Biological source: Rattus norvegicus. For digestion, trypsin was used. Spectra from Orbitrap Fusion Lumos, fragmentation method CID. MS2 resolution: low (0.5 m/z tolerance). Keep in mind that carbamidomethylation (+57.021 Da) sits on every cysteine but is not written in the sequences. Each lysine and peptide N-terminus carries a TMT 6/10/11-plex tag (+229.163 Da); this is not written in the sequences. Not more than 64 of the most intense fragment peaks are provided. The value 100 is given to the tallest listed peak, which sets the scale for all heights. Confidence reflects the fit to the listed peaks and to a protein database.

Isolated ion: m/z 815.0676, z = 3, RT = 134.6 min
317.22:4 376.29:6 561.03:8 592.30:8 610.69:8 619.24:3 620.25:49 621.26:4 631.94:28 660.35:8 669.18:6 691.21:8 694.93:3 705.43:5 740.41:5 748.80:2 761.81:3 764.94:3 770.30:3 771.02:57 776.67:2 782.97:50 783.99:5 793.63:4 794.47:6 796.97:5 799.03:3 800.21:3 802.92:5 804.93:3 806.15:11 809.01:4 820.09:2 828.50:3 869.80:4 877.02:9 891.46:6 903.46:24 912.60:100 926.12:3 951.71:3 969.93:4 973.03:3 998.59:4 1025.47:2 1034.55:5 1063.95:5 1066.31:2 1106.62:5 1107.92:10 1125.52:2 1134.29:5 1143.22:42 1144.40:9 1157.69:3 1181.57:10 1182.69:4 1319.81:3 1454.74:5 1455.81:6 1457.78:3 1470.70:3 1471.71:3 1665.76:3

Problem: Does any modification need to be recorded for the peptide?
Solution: The answer is no.

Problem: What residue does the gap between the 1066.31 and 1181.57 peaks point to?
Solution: The spacing comes out at 115.26. That corresponds to aspartate (D), residue mass 115.03.

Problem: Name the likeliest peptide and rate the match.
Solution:
- SMGDAPDYDRSQWLSEK [0.99]

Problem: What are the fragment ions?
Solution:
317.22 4 b1
376.29 6 y1
561.03 8 unknown
592.30 8 y3
610.69 8 unknown
619.24 3 unknown
620.25 49 b4
621.26 4 b4 iso1
631.94 28 y8^2
660.35 8 unknown
669.18 6 b10^2
691.21 8 b5
694.93 3 unknown
705.43 5 y4
740.41 5 unknown
748.80 2 unknown
761.81 3 y10-H2O^2
764.94 3 unknown
770.30 3 b6-H2O
771.02 57 y10^2
776.67 2 unknown
782.97 50 unknown
783.99 5 unknown
793.63 4 unknown
794.47 6 unknown
796.97 5 unknown
799.03 3 unknown
800.21 3 unknown
802.92 5 unknown
804.93 3 unknown
806.15 11 unknown
809.01 4 unknown
820.09 2 unknown
828.50 3 y11^2
869.80 4 b13^2
877.02 9 y12^2
891.46 6 y5
903.46 24 b7 or y13-H2O^2
912.60 100 y13^2
926.12 3 unknown
951.71 3 unknown
969.93 4 unknown
973.03 3 unknown
998.59 4 y15^2
1025.47 2 b16-H2O^2
1034.55 5 b16^2
1063.95 5 y16^2
1066.31 2 b8
1106.62 5 y7
1107.92 10 unknown
1125.52 2 unknown
1134.29 5 unknown
1143.22 42 unknown
1144.40 9 unknown
1157.69 3 unknown
1181.57 10 b9
1182.69 4 b9 iso1
1319.81 3 unknown
1454.74 5 unknown
1455.81 6 unknown
1457.78 3 unknown
1470.70 3 unknown
1471.71 3 unknown
1665.76 3 unknown

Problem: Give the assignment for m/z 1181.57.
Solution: m/z 1181.57 is due to b9, that is, the first 9 residues (SMGDAPDYD), charge 1+.

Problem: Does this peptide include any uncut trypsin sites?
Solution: 1 missed, following R10.

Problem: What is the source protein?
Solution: Glutathione S-transferase Mu 2 (Gstm2, P08010), residues 34 to 50; number of other genes with the same peptide: 1.